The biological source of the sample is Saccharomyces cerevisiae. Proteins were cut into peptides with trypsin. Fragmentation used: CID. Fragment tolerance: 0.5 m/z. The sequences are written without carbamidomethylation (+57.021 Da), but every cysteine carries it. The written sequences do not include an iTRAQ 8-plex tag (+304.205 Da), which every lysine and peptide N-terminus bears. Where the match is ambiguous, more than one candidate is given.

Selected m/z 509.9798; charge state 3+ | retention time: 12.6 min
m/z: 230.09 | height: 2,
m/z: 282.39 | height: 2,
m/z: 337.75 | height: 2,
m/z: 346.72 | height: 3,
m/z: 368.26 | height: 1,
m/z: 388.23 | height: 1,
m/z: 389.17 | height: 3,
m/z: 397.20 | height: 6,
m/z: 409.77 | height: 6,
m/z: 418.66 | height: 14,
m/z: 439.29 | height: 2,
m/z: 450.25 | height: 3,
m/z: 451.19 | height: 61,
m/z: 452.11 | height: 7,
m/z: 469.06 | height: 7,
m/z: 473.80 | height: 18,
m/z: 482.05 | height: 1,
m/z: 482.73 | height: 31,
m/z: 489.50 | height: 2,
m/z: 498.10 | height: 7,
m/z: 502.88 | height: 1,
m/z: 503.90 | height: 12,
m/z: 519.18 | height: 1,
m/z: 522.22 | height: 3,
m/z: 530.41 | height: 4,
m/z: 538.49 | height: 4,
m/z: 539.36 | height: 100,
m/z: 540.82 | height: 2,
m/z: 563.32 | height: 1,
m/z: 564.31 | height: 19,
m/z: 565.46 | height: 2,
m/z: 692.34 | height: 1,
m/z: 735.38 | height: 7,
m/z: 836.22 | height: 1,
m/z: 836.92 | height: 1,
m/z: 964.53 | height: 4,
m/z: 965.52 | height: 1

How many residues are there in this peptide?
8 residues long.

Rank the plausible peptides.
1. LTSETQLK, probability 99%

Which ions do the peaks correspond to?
346.72 [y3++]; 397.20 [y4++]; 409.77 [b5-H2O++]; 418.66 [b5++]; 451.19 [y1+]; 452.11 [y1+ iso1]; 473.80 [b6-H2O++]; 482.73 [b6++]; 503.90 [precursor-H2O+++]; 530.41 [b7-H2O++]; 539.36 [b7++]; 564.31 [y2+]; 565.46 [y2+ iso1]; 735.38 [b4+]; 964.53 [b6+]; 965.52 [b6+ iso1]

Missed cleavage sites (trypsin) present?
Zero missed sites.